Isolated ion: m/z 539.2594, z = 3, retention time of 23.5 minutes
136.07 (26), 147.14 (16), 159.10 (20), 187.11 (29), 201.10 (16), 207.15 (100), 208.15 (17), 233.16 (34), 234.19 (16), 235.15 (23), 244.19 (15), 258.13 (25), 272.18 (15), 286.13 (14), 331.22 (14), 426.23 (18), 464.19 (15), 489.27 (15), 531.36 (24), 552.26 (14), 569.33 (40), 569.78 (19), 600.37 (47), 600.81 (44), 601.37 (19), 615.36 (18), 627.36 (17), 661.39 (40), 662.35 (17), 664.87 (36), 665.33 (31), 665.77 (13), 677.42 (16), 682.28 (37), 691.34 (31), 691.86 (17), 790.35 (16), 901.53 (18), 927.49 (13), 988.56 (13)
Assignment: SFEDPIHDVEVNSK (confidence 90%)
Monoisotopic mass: 1614.7526 Da | Precursor mass error: +2.4 ppm | Matched intensity: 28% | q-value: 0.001 | Species: Nitrosopumilus maritimus | Precursor neutral mass: 1614.756 Da
Ion assignments: 207.15 a2 | 569.33 y10 2+ | 691.34 y12 2+ | 235.15 b2 | 790.35 y7 | 147.14 y1 | 464.19 y8 2+ | 331.22 y3-NH3 | 927.49 y8

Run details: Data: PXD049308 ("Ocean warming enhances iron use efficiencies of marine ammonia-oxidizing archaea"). Taxonomy: Nitrosopumilus maritimus SCM1. Conditions of this sample: strain: SCM1; material: whole cells; medium: trace metal clean medium with 1 mM ammonia. Proteolysis: trypsin. Measurements were performed with Orbitrap Fusion as the instrument. MS2 resolution: low (0.5 m/z tolerance).